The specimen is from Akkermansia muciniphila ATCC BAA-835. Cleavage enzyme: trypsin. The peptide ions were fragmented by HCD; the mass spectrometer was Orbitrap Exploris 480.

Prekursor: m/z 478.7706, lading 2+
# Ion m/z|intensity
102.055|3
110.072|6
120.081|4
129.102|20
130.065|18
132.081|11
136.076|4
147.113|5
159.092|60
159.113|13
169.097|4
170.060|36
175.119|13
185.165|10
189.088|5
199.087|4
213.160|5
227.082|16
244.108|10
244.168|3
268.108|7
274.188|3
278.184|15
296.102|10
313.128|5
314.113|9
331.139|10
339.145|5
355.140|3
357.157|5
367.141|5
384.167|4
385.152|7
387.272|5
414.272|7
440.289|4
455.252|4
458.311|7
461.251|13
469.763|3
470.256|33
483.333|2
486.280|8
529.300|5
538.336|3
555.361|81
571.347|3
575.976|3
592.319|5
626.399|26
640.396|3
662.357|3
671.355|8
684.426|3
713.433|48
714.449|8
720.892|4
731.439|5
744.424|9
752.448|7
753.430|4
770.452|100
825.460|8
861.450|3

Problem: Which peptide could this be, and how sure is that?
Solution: WGSAPALVR (0.99)

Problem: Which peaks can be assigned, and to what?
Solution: y8 = 770.45, y5 = 555.36, imm. W = 159.09, y7 = 713.43, prec-NH3²⁺ = 470.26, y6 = 626.40, y5²⁺ = 278.18, y1 = 175.12, int(LV-CO) = 185.17, b2 = 244.11, b3 = 331.14, y4 = 458.31, y8-H2O = 752.45, b3-H2O = 313.13, int(LV) = 213.16, y3 = 387.27, int(AP) = 169.10, y8-NH3 = 753.43, b4-H2O = 384.17, y2 = 274.19, y5-NH3 = 538.34, prec-H2O²⁺ = 469.76

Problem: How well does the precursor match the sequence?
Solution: The mass error is +2.8 ppm, as the calculated m/z is 478.7693.

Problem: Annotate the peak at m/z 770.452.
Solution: At m/z 770.452 the ion is y8, which denotes the last 8 residues (GSAPALVR), charge 1+.

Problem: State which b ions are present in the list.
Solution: b2 and b3.

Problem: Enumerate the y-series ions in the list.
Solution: y1, y2, y3, y4, y5, y6, y7 and y8.